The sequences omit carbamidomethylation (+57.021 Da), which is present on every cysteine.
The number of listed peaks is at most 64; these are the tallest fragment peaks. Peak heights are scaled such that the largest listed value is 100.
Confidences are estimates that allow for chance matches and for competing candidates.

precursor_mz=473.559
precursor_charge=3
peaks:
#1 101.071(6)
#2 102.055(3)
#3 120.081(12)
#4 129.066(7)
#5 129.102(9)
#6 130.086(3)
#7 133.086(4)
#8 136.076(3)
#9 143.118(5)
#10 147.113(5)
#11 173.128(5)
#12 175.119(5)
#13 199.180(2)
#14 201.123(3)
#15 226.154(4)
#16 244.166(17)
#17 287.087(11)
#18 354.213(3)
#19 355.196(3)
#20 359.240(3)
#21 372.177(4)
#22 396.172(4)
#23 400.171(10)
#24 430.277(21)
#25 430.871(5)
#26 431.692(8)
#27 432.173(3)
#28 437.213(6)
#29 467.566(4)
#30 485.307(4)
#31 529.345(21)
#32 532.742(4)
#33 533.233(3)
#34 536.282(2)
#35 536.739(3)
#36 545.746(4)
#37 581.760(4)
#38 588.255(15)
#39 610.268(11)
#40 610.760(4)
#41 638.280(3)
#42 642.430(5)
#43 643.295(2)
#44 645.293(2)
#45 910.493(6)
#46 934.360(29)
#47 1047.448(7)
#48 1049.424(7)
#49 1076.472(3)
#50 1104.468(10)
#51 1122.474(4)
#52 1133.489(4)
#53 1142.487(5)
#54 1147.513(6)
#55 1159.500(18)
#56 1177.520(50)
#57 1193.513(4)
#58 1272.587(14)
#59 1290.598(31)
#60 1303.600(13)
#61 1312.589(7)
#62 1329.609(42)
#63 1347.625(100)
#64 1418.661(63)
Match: AGISTGFFDLQPK + a calcium ion in place of two protons (+37.947 Da) (site open)
Confidence: 0.90
Observed mass: 1417.655 Da
Peak labels: [(147.113, "y1 +K"), (244.166, "y2 +P"), (485.307, "y4 +LQ"), (638.280, "y5 +D(ca)"), (545.746, "y9 2+"), (1177.520, "y10 +S"), (1290.598, "y11 +I"), (430.871, "y11 3+"), (1347.625, "y12 +G"), (129.066, "b2 +AG"), (934.360, "b9"), (1047.448, "b10 +L"), (129.102, "y1-H2O"), (130.086, "y1-NH3"), (226.154, "y2-H2O"), (354.213, "y3-H2O"), (355.196, "y3-NH3"), (536.739, "y9-H2O 2+"), (1159.500, "y10-H2O"), (1272.587, "y11-H2O"), (1329.609, "y12-H2O"), (101.071, "a2"), (1418.661, "precursor"), (173.128, "internal IS-CO"), (201.123, "internal IS"), (120.081, "imm(F)")]

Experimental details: The sample derives from Arabidopsis thaliana. Sample conditions: strain: Col-0; material: root; treatment: biotin 150 µM, 1 h; extract: streptavidin pull-down of biotinylated proteins. The digestion used trypsin. Mass spectrometer: Q Exactive HF. The peak lists were processed by MaxQuant, which moves fragments of known charge to their 1+ m/z.